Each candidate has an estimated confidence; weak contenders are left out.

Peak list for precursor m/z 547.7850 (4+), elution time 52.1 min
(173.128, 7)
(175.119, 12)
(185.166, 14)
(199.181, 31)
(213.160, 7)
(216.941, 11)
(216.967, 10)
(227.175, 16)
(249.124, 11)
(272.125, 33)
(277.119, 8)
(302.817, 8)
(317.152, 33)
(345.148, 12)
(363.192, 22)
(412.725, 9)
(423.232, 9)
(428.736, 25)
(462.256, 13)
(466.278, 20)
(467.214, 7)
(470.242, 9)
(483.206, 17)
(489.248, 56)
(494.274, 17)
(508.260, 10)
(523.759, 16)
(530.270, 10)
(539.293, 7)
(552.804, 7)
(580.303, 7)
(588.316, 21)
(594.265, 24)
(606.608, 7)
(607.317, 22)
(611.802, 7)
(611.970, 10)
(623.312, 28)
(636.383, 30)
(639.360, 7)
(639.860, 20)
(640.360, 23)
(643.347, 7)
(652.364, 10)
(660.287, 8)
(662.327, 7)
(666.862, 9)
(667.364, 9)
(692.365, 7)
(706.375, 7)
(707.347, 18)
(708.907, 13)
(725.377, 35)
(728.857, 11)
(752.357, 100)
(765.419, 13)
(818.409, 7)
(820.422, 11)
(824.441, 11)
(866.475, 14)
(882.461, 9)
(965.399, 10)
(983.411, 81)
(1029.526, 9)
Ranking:
1. LLEHVEMHGLYTEGLYRK (90%)
PTMs: none
Molecular formula: C99H154N26O28S
Theoretical neutral mass: 2187.1147 Da
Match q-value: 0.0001
Source protein: Unconventional myosin-IXb (Myo9b, Q9QY06)
Protein positions: 1677-1694
Organism: Mus musculus
Assigned peaks:
(173.128, 7) [unassigned]
(175.119, 12) [unassigned]
(185.166, 14) [unassigned]
(199.181, 31) [a2]
(213.160, 7) [unassigned]
(216.941, 11) [unassigned]
(216.967, 10) [unassigned]
(227.175, 16) [b2]
(249.124, 11) [unassigned]
(272.125, 33) [unassigned]
(277.119, 8) [unassigned]
(302.817, 8) [unassigned]
(317.152, 33) [unassigned]
(345.148, 12) [unassigned]
(363.192, 22) [unassigned]
(412.725, 9) [unassigned]
(423.232, 9) [unassigned]
(428.736, 25) [unassigned]
(462.256, 13) [unassigned]
(466.278, 20) [y3]
(467.214, 7) [unassigned]
(470.242, 9) [unassigned]
(483.206, 17) [unassigned]
(489.248, 56) [unassigned]
(494.274, 17) [unassigned]
(508.260, 10) [unassigned]
(523.759, 16) [b9^2+]
(530.270, 10) [unassigned]
(539.293, 7) [unassigned]
(552.804, 7) [unassigned]
(580.303, 7) [b10^2+]
(588.316, 21) [unassigned]
(594.265, 24) [unassigned]
(606.608, 7) [unassigned]
(607.317, 22) [unassigned]
(611.802, 7) [unassigned]
(611.970, 10) [unassigned]
(623.312, 28) [unassigned]
(636.383, 30) [y5]
(639.360, 7) [unassigned]
(639.860, 20) [unassigned]
(640.360, 23) [unassigned]
(643.347, 7) [unassigned]
(652.364, 10) [unassigned]
(660.287, 8) [unassigned]
(662.327, 7) [unassigned]
(666.862, 9) [unassigned]
(667.364, 9) [unassigned]
(692.365, 7) [unassigned]
(706.375, 7) [unassigned]
(707.347, 18) [unassigned]
(708.907, 13) [unassigned]
(725.377, 35) [y12-H2O^2+]
(728.857, 11) [unassigned]
(752.357, 100) [unassigned]
(765.419, 13) [y6]
(818.409, 7) [unassigned]
(820.422, 11) [unassigned]
(824.441, 11) [unassigned]
(866.475, 14) [y7]
(882.461, 9) [unassigned]
(965.399, 10) [unassigned]
(983.411, 81) [unassigned]
(1029.526, 9) [y8]

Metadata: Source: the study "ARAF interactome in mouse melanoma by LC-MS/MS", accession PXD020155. In terms of species, the sample is from Mus musculus. Recorded for this sample: strain: NRAS-mutated mouse melanoma cells; material: cultured melanoma cells; medium: HAM F-12 with 10% fetal bovine serum; extract: anti-ARAF immunoprecipitation, on-bead tryptic digest. The proteins underwent trypsin digestion. The fragmentation method was HCD, and the measurements were made on Q Exactive HF-X.